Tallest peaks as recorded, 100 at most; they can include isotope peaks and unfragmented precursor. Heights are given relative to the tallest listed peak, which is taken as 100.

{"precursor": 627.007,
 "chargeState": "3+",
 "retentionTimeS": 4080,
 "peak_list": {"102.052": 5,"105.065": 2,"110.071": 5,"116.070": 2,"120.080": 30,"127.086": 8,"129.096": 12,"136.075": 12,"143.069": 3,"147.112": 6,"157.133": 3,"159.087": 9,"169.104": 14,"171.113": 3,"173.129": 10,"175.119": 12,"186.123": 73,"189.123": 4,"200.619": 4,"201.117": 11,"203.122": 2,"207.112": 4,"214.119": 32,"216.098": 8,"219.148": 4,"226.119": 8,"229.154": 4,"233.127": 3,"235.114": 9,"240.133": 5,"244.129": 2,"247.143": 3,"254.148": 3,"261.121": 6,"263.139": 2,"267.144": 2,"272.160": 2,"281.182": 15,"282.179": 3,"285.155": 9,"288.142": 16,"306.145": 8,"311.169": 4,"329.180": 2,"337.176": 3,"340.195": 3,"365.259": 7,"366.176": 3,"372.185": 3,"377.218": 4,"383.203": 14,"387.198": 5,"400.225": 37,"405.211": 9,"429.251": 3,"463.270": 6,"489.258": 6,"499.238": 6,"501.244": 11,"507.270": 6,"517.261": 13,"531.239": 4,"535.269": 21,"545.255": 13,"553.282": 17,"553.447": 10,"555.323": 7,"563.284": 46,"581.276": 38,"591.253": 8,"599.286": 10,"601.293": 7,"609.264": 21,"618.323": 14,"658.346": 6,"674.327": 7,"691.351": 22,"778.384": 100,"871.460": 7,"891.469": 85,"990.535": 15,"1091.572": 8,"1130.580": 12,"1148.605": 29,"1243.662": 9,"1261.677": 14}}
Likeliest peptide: NVASFVLGTVISQYPQR [99%]
Cleavages seen: 12 of 16
Order not fixed by the main ion series: N1-V2, F5-V6, Q13-Y14, P15-Q16
Ion assignments: 120.08 imm. F | 136.08 imm. Y | 171.11 internal VA | 175.12 y1 | 186.12 a2 | 200.62 y3^2 | 214.12 b2 | 216.10 internal SQ | 219.15 internal FV-CO | 226.12 internal PQ | 233.13 internal YP-CO | 247.14 internal FV | 254.15 internal LGT-H2O | 261.12 internal YP | 267.14 b3-H2O | 272.16 internal LGT | 285.16 b3 | 306.15 internal ASF | 311.17 internal ISQ-H2O | 329.18 internal ISQ | 372.19 b4 | 383.20 y3-NH3 | 400.23 y3 | 405.21 internal VASF | 501.24 b5-H2O | 601.29 b6-NH3 | 618.32 b6 | 674.33 y5-NH3 | 691.35 y5 | 778.38 y6 | 871.46 b9-H2O | 891.47 y7 | 990.54 y8 | 1091.57 y9 | 1130.58 y10-H2O | 1148.61 y10 | 1261.68 y11

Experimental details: Digested with trypsin.